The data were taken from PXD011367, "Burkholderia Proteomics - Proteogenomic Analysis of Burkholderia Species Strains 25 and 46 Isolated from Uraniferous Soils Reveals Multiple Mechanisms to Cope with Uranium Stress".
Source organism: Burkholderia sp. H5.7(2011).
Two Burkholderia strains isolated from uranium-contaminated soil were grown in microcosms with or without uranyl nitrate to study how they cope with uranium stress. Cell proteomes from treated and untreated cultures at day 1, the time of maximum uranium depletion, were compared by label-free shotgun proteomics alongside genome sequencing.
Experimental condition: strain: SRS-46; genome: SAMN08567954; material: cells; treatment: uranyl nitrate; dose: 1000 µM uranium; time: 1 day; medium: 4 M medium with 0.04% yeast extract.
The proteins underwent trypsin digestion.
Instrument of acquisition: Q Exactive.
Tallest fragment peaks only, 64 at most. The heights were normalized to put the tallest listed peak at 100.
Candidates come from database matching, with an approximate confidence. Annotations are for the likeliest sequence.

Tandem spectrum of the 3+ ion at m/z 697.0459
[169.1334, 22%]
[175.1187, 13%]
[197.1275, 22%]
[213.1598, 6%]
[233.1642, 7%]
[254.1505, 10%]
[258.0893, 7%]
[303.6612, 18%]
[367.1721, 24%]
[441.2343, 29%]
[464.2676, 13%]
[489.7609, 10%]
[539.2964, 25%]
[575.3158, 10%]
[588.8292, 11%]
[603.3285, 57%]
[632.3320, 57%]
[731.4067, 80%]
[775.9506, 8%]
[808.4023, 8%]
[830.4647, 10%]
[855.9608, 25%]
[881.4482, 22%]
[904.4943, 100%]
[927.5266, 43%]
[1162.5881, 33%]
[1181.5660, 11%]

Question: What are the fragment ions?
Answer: 175.1187 [y1+ +R], 575.3158 [y5+], 632.3320 [y6+ +G], 731.4067 [y7+ +V], 830.4647 [y8+ +V], 927.5266 [y9+ +P], 464.2676 [y9++], 775.9506 [y14++], 855.9608 [y15++ +C(cam)], 904.4943 [y16++ +P], 603.3285 [y16+++], 808.4023 [b7+], 1162.5881 [b10+ +PEK], 254.1505 [a3+], 169.1334 [internal VP-CO], 197.1275 [internal VP], 258.0893 [internal PC(cam)]

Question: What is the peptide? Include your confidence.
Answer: (pyro)-QAVPC(cam)LRPEKPVVGTGIER (confidence 99%)